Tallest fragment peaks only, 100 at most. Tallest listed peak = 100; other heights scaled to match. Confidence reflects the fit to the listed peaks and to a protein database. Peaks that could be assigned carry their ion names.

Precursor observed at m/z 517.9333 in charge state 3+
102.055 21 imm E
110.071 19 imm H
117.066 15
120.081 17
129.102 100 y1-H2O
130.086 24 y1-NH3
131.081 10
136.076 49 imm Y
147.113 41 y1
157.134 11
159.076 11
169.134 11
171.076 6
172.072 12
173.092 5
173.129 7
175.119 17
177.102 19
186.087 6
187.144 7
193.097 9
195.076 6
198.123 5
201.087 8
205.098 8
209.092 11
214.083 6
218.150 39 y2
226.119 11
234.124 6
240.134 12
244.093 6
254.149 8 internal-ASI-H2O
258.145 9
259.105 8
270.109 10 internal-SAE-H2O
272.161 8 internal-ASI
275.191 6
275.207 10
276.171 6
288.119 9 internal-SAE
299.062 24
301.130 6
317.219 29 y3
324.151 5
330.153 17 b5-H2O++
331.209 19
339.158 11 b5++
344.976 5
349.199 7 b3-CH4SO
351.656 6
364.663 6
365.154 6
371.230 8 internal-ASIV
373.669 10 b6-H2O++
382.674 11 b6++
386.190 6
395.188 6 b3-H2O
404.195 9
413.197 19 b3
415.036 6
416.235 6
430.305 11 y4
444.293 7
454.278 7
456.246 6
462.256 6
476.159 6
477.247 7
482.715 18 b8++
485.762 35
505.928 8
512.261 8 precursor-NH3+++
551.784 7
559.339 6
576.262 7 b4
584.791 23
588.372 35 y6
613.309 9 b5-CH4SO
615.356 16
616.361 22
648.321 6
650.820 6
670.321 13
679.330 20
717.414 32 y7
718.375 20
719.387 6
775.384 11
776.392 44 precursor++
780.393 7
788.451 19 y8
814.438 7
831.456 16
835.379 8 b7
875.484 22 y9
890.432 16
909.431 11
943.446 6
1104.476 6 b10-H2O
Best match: KM(ox)HYTSAEASIVAK
Chance of being right: 0.99
Calculated monoisotopic mass: 1550.7763 Da; Mass error: +1.2 ppm; Bonds covered: 10 of 13; Order not fixed by the main ion series: K1-H3, A9-S10

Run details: Source organism: Borreliella burgdorferi. Cultured spirochetes; membrane proteins enriched by surface biotinylation, total proteome fractionated by high pH reversed-phase chromatography; tryptic digests analysed by LC-MS/MS (Q Exactive and other instruments).